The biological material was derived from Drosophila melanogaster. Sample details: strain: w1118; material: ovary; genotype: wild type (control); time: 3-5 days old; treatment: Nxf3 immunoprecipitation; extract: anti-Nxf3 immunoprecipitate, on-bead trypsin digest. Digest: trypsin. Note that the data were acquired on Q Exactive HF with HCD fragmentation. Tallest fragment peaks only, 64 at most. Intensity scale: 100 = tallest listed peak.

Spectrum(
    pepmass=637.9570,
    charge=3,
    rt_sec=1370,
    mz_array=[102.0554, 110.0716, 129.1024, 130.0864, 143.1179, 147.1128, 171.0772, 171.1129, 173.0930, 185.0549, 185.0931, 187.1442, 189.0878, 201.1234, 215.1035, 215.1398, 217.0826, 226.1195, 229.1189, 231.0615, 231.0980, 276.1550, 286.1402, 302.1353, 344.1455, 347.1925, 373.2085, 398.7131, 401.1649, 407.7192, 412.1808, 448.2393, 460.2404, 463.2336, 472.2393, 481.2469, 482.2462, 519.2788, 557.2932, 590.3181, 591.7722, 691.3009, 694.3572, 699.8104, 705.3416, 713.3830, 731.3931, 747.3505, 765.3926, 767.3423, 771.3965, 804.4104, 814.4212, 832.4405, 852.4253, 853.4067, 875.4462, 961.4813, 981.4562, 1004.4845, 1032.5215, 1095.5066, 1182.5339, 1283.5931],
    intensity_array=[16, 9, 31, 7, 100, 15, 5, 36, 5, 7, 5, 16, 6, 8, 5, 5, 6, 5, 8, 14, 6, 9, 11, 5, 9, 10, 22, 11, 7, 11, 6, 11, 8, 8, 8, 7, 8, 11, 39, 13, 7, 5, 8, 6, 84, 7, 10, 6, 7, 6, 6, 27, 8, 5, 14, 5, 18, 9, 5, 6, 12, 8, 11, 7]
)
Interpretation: AVDDLDTSNESAHPSPEK - firm
Elemental formula: C78H122N22O34; Calculated monoisotopic mass: 1910.8494 Da; Bond coverage: 16 of 17; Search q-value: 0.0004; From protein: Protein shuttle craft (stc, P40798); Protein positions: 329-346; Taxon: Drosophila melanogaster; Observed mass: 1910.849 Da; Order not shown by the fragments: A1-V2
Annotation:
143.1179,a2
557.2932,y5
171.1129,b2
129.1024,y1-H2O
373.2085,y3
102.0554,immonium E
147.1128,y1
852.4253,y8
231.0615,int. DD
1182.5339,y11
286.1402,b3
110.0716,immonium H
276.1550,y2
344.1455,int. DDL
201.1234,int. DL-CO
229.1189,int. DL
460.2404,y4
694.3572,y6
1095.5066,y10
765.3926,y7
130.0864,y1-NH3
591.7722,y11^2+
1283.5931,y12
401.1649,b4
217.0826,int. DT
699.8104,y13^2+
189.0878,int. TS
747.3505,y14-H2O^2+
171.0772,int. TS-H2O
691.3009,y13-NH3^2+
981.4562,y9
185.0931,int. PS
215.1035,int. VD